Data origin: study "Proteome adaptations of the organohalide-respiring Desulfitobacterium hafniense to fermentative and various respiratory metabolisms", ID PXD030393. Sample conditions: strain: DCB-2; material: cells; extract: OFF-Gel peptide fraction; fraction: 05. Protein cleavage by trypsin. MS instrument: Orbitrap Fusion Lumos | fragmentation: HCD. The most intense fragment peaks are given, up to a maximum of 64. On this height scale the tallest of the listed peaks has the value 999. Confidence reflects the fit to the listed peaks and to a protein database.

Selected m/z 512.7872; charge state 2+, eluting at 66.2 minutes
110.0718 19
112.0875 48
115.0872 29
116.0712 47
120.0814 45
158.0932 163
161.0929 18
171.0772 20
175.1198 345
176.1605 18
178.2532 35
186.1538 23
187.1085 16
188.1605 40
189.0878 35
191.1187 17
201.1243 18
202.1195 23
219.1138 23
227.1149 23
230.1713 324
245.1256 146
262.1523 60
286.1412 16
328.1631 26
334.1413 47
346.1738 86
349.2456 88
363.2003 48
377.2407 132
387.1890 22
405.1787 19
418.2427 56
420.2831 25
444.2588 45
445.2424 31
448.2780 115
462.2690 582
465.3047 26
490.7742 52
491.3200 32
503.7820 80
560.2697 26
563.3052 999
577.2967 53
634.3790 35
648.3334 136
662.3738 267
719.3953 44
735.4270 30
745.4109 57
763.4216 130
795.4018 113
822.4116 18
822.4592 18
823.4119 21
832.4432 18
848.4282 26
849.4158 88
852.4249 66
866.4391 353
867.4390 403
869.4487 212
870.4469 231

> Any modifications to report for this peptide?
Yes. What should be reported: a TMT 6/10/11-plex tag on the N-terminus.

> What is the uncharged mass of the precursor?
1023.560 Da. Working: subtract the proton mass 1.00728 from the m/z, then multiply by 2.

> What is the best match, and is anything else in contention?
(+229.16)-FADVTSR
P(correct): 99%

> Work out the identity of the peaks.
563.31 (b3); 462.27 (y4); 175.12 (y1); 230.17 (intact tag); 662.37 (b4); 158.09 (y1-NH3); 245.13 (y2-NH3); 648.33 (y6); 377.24 (b1); 763.42 (b5); 448.28 (b2); 349.25 (a1); 346.17 (y3-NH3); 503.78 (parent-H2O++); 262.15 (y2); 745.41 (b5-H2O); 577.30 (y5); 363.20 (y3); 112.09 (imm R-NH3); 120.08 (imm F); 444.26 (y4-H2O); 189.09 (int(TS)); 634.38 (a4); 445.24 (y4-NH3); 735.43 (a5); 560.27 (y5-NH3); 420.28 (a2); 387.19 (int(ADVT)); 171.08 (int(TS-H2O)); 161.09 (int(TS-CO)); 832.44 (b6-H2O); 201.12 (int(VT)); 286.14 (int(ADV))

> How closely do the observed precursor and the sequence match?
Error in ppm: +4.5 (calculated m/z 512.7849).

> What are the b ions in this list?
b1, b2, b3, b4 and b5.